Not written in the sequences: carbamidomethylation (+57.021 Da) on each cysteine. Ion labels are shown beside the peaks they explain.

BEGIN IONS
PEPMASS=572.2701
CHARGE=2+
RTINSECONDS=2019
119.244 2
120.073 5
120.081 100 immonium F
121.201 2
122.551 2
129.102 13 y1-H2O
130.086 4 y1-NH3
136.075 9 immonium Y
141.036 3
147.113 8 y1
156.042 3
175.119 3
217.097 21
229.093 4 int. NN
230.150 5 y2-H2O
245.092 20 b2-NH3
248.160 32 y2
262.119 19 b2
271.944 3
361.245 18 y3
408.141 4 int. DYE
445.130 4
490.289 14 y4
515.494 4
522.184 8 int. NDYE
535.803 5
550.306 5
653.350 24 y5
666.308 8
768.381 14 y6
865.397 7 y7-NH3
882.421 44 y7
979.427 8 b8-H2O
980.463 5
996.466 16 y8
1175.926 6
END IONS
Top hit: FNNDYEITK, 0.99
Formula: C51H74N12O18 | Calculated mass: 1142.5244 Da | Matched intensity: 82% | Backbone bonds with an ion: 8 of 8 | Source protein: Coiled-coil domain-containing protein 172 (CCDC172, P0C7W6) | Protein positions: 115-123 | Protein's organism: Homo sapiens

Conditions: Taxon: Homo sapiens. Peptides were fragmented with HCD.